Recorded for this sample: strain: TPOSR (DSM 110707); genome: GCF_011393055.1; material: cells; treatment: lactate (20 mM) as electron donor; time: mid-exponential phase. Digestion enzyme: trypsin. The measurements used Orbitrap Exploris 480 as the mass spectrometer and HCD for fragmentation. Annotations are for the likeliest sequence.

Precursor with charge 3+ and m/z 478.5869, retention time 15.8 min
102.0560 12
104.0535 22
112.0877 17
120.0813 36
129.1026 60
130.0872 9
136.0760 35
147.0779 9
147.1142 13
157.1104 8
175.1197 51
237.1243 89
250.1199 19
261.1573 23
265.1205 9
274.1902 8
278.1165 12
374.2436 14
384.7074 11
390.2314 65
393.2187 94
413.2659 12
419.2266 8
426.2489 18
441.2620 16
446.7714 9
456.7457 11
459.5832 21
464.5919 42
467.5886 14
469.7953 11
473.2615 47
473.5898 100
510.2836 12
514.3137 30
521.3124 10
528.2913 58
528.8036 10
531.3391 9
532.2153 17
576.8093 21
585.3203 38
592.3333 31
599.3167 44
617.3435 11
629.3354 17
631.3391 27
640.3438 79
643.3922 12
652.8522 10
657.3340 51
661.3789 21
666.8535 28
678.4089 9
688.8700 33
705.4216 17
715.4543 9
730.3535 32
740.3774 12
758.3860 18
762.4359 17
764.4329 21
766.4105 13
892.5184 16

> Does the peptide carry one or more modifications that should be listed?
No, none to report.

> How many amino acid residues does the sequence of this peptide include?
Peptide length = 12 residues.

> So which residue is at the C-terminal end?
Lysine (K).

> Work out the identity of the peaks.
147.1142 (y1), 261.1573 (y3), 374.2436 (y4), 521.3124 (y5), 764.4329 (y7), 892.5184 (y8), 446.7714 (y8^2), 528.2913 (y9^2), 585.3203 (y10^2), 666.8535 (y11^2), 265.1205 (b2), 129.1026 (y1-18), 130.0872 (y1-17), 576.8093 (y10-17^2), 237.1243 (a2), 120.0813 (imm(F)), 136.0760 (imm(Y))

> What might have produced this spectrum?
1) TYNYKDKFIGGK - 0.99
Looks chimeric with: RGGGLSETFTVRR/3 at m/z 479.27, with 175.1197 (y1), 441.2620 (b5), 531.3391 (y4), 657.3340 (b7), 678.4089 (y5), 758.3860 (b8)